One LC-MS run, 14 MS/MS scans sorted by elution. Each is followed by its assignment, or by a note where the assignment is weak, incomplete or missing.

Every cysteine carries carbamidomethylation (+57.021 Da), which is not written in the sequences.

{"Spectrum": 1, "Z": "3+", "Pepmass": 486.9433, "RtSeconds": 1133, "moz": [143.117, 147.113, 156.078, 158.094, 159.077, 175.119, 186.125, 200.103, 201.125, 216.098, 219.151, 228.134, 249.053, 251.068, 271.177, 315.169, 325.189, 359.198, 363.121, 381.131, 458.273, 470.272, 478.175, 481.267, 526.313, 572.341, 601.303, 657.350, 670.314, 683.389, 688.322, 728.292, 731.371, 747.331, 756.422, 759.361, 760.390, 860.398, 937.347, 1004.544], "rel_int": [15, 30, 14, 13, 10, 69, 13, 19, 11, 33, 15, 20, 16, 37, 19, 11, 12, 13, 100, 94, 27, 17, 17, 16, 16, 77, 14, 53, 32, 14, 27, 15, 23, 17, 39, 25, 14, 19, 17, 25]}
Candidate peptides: no confident match

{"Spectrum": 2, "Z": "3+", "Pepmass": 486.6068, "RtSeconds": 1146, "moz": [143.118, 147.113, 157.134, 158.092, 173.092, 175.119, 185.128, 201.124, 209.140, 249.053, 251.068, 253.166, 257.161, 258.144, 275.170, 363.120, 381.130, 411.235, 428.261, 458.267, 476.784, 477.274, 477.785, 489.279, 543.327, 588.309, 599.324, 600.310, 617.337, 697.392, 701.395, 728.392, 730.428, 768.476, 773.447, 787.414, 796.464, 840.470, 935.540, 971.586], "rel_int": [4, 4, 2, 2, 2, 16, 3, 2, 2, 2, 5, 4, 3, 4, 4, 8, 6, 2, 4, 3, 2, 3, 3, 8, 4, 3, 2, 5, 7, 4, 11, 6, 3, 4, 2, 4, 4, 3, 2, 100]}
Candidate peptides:
#1 LK(+14.02)QQSELQSQVR: 30%
Annotation:
m/z 158.09: y1-NH3
m/z 175.12: y1
m/z 257.16: y2-NH3
m/z 489.28: y4
m/z 599.32: y5-H2O
m/z 600.31: y5-NH3
m/z 617.34: y5
m/z 728.39: b6
m/z 730.43: y6

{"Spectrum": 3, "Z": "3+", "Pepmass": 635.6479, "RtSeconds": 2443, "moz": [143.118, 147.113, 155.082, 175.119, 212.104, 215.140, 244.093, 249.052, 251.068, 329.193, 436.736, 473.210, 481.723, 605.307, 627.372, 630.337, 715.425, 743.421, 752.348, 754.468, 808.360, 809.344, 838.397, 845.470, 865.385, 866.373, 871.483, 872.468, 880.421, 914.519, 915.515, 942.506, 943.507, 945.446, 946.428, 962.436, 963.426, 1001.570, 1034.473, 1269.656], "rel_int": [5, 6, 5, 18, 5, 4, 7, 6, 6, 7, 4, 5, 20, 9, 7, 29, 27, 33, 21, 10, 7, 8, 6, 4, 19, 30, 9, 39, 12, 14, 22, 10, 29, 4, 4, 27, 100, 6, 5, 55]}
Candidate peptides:
#1 TARPFGIQ(+0.98)APGGTSQMER: 40%
Annotation:
m/z 155.08: b2-H2O
m/z 175.12: y1
m/z 212.10: internal PGG
m/z 329.19: b3
m/z 436.74: b8^2
m/z 473.21: y9-NH3^2
m/z 481.72: y9^2
m/z 630.34: b6
m/z 715.43: a7
m/z 743.42: b7
m/z 808.36: y7
m/z 865.39: y8
m/z 872.47: b8
m/z 943.51: b9
m/z 962.44: y9

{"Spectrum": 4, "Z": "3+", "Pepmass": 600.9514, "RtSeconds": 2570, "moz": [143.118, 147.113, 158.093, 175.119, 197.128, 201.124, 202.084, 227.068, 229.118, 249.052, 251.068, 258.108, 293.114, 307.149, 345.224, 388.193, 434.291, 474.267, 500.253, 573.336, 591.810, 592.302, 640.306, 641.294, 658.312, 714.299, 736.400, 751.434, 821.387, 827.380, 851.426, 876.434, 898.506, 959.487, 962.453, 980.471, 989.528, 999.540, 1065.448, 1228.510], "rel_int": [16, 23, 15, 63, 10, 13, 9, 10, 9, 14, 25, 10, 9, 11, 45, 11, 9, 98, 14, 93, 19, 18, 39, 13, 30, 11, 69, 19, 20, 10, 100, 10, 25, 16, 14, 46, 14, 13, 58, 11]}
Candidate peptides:
#1 NK(+14.02)DQGTYEDYVEGLR: 75%
#2 NKD(+14.02)QGTYEDYVEGLR: 10%
Same sequence; the site is what is uncertain.
Annotation for the first candidate:
m/z 158.09: y1-NH3
m/z 175.12: y1
m/z 201.12: internal VE-CO
m/z 229.12: internal VE
m/z 293.11: internal YE
m/z 345.22: y3
m/z 474.27: y4
m/z 573.34: y5
m/z 640.31: b6-H2O
m/z 641.29: b6-NH3
m/z 658.31: b6
m/z 736.40: y6
m/z 821.39: b7
m/z 851.43: y7
m/z 962.45: y8-H2O
m/z 980.47: y8
m/z 1065.45: b9
m/z 1228.51: b10

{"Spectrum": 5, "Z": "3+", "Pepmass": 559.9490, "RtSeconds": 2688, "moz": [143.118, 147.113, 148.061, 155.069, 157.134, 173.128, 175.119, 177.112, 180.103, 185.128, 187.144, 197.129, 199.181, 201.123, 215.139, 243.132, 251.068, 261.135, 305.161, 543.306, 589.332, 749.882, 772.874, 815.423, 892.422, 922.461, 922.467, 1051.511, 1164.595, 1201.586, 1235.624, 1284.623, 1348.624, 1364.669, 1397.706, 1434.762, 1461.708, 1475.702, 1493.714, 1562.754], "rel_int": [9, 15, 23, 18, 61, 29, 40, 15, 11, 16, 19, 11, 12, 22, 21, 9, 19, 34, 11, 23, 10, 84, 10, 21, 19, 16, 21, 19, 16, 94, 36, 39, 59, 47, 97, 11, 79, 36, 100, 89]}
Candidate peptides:
#1 ALEEALEAK(+14.02)EEFER: 60%
#2 ALEEALEAKEEFE(+14.02)R: 10%
#3 ALEEALEAKE(+14.02)EFER: 10%
#4 ALEEALEAKEE(+14.02)FER: 10%
Same sequence; the site is what is uncertain.
Annotation for the first candidate:
m/z 157.13: a2
m/z 175.12: y1
m/z 185.13: b2
m/z 922.46: y7
m/z 1051.51: y8
m/z 1164.60: y9
m/z 1235.62: y10
m/z 1364.67: y11
m/z 1475.70: y12-H2O
m/z 1493.71: y12

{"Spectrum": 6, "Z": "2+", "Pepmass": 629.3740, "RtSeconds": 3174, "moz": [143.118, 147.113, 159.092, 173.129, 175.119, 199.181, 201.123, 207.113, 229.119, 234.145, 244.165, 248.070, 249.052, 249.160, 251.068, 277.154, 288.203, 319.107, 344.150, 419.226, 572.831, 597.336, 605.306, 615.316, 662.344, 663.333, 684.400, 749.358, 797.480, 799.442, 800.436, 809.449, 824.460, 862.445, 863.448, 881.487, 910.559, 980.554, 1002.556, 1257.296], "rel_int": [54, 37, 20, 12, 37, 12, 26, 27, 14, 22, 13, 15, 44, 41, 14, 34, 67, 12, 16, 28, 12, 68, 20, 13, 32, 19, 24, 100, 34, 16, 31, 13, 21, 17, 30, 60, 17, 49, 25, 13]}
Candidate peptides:
#1 LK(+14.02)DLEALLNSK: 40%
Annotation:
m/z 147.11: y1
m/z 234.15: y2
m/z 572.83: y10^2
m/z 684.40: b6
m/z 797.48: b7
m/z 910.56: b8
m/z 1002.56: y9

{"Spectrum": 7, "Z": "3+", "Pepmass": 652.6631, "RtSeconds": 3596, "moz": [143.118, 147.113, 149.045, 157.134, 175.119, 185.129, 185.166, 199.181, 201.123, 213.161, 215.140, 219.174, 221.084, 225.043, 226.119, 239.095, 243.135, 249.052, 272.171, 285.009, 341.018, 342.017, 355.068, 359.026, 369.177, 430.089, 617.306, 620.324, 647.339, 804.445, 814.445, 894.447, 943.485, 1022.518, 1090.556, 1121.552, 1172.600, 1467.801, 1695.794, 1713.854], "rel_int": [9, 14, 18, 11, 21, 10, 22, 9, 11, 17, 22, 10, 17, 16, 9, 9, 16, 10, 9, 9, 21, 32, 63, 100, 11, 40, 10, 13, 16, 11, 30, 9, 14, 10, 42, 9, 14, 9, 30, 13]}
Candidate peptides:
#1 LEMDLK(+14.02)DLEAHIDSANK: 25%
Annotation:
m/z 147.11: y1
m/z 215.14: a2
m/z 243.14: b2
m/z 647.34: y6
m/z 1172.60: b10
m/z 1713.85: y15

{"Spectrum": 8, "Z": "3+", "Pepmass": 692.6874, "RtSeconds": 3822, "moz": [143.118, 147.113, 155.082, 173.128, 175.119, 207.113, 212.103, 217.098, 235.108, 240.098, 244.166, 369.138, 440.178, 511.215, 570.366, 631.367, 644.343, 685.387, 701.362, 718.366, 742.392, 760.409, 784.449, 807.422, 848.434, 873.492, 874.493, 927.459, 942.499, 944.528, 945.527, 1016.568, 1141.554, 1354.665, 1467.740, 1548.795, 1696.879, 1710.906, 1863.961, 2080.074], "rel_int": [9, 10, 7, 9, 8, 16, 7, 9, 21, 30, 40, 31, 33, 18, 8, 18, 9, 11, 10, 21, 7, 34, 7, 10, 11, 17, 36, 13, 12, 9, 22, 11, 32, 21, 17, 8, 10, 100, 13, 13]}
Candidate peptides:
#1 FSMPGFK(+14.02)GE(+14.02)GPEVDVNLPK: 15%
#2 FSMPGFK(+14.02)GEGPE(+14.02)VDVNLPK: 15%
Same sequence; the site is what is uncertain.
Annotation for the first candidate:
m/z 147.11: y1
m/z 207.11: a2
m/z 217.10: b2-H2O
m/z 235.11: b2
m/z 244.17: y2
m/z 570.37: y5
m/z 644.34: internal PGFK(+14.02)GE(+14.02)
m/z 685.39: y6
m/z 784.45: y7
m/z 1710.91: y16

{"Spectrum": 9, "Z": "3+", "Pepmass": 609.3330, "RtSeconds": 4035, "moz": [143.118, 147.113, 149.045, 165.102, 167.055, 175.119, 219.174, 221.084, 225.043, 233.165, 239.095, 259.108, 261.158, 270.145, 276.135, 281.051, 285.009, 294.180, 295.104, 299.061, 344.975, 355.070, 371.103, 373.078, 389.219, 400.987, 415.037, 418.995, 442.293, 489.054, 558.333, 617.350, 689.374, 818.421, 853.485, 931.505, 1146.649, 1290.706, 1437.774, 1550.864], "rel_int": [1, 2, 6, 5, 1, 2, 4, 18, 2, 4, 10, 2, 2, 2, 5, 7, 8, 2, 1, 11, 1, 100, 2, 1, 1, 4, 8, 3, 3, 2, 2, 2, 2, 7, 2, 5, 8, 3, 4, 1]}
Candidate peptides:
#1 FQLFGSPSGQK(+14.02)DLLFK: 30%
Annotation:
m/z 147.11: y1
m/z 259.11: b2-NH3
m/z 276.14: b2
m/z 294.18: y2
m/z 389.22: b3
m/z 617.35: y11^2
m/z 1146.65: y10
m/z 1290.71: y12
m/z 1437.77: y13
m/z 1550.86: y14

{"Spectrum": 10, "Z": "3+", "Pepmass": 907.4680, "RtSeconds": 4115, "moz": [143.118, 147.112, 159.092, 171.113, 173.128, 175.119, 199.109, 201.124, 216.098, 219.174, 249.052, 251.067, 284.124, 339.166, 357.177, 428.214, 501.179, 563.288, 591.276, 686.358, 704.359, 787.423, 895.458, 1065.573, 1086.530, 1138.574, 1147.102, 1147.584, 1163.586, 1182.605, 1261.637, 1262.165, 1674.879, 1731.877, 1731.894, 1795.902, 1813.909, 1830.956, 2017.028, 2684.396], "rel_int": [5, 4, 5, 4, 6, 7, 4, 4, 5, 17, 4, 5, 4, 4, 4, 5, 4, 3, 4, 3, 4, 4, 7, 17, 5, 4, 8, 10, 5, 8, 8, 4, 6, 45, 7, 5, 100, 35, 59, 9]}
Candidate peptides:
#1 TPSAAYLWVGTGASEAEK(+14.02)TGAQELLR: 25%
Annotation:
m/z 159.09: W immonium
m/z 171.11: a2
m/z 175.12: y1
m/z 199.11: b2
m/z 216.10: internal GTG
m/z 339.17: b4-H2O
m/z 357.18: b4
m/z 428.21: b5
m/z 591.28: b6
m/z 686.36: b7-H2O
m/z 704.36: b7
m/z 787.42: y15^2
m/z 1065.57: y20^2
m/z 1138.57: y21-NH3^2
m/z 1147.10: y21^2
m/z 1147.58: b11
m/z 1182.61: y22^2
m/z 1261.64: y24^2
m/z 1674.88: y16
m/z 1731.89: y17
m/z 1813.91: y18-NH3
m/z 1830.96: y18
m/z 2017.03: y19

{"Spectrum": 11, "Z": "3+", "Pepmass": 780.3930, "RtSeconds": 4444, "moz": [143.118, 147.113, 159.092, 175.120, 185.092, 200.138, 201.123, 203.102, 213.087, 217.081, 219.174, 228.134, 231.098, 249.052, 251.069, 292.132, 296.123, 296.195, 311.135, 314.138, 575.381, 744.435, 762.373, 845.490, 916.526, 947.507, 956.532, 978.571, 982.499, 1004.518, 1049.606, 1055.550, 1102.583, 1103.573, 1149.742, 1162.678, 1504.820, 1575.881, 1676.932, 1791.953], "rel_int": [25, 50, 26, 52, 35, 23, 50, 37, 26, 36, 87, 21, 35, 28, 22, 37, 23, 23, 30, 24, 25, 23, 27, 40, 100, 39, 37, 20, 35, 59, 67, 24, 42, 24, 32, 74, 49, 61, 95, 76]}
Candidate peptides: none found

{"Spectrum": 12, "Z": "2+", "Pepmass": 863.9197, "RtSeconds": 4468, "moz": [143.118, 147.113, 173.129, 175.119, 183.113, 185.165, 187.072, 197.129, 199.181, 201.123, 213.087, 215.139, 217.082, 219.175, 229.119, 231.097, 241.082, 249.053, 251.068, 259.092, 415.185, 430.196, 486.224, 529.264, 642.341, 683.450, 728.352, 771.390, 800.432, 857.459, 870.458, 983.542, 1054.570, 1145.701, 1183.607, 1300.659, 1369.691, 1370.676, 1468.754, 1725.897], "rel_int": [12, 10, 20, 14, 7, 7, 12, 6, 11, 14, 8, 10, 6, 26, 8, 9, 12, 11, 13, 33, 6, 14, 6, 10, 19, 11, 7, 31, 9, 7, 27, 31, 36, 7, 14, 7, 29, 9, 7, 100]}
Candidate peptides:
#1 EEVGEEAIVELVEN(-17.03)GK: 70%
Annotation:
m/z 147.11: y1
m/z 187.07: internal GE
m/z 201.12: internal EV-CO
m/z 229.12: internal EV
m/z 231.10: a2
m/z 241.08: b2-H2O
m/z 259.09: b2
m/z 415.19: b4
m/z 430.20: y4
m/z 529.26: y5
m/z 642.34: y6
m/z 771.39: y7
m/z 870.46: y8
m/z 983.54: y9
m/z 1054.57: y10
m/z 1183.61: y11
m/z 1369.69: y13
m/z 1468.75: y14

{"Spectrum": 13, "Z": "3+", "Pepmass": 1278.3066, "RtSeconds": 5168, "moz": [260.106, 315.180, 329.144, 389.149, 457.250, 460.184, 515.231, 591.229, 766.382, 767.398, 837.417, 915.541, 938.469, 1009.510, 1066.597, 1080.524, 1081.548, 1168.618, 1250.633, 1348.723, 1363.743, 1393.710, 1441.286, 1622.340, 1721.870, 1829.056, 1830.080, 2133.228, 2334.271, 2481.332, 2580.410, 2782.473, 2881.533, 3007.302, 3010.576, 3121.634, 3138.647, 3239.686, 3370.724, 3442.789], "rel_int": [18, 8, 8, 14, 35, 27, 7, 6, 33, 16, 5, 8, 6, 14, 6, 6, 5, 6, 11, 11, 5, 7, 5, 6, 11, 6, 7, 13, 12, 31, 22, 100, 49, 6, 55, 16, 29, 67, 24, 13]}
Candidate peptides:
#1 MQEAMTQEVSDVFSDTTTP(+15.99)IKLLAVAATAPPDAPNR isolated at M+1: 90%
Annotation:
m/z 260.11: b2
m/z 329.14: internal QEA
m/z 389.15: b3
m/z 457.25: y4
m/z 460.18: b4
m/z 591.23: b5
m/z 766.38: y7
m/z 837.42: y8
m/z 938.47: y9
m/z 1009.51: y10
m/z 1080.52: y11
m/z 1168.62: y23^2
m/z 1250.63: y13
m/z 1363.74: y14

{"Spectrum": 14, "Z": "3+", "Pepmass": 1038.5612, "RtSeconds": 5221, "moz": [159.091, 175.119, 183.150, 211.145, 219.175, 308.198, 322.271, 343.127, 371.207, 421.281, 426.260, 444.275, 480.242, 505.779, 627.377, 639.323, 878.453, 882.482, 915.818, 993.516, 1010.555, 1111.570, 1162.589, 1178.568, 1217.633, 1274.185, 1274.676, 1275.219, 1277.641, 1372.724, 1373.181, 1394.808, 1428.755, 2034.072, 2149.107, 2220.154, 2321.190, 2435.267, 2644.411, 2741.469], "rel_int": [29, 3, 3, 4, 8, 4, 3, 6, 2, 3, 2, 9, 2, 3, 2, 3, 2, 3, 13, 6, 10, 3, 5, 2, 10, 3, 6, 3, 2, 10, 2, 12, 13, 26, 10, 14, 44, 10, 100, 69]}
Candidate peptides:
#1 LAWPPLLTADSGYYVLELVPSAQPGAARR isolated at M+2: 90%
Annotation:
m/z 159.09: W immonium
m/z 175.12: y1
m/z 183.15: internal PL-CO
m/z 211.15: internal PL
m/z 308.20: internal PPL
m/z 371.21: b3
m/z 421.28: internal PPLL
m/z 505.78: y10^2
m/z 993.52: y10-NH3
m/z 1010.56: y10
m/z 1217.63: y23^2
m/z 1274.19: y24^2
m/z 1274.68: y24^2 M+1
m/z 2034.07: y19
m/z 2149.11: y20
m/z 2220.15: y21
m/z 2321.19: y22
m/z 2644.41: y25
m/z 2741.47: y26

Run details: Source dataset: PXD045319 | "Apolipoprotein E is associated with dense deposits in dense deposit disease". The specimen is from Homo sapiens. The proteins had been digested by trypsin.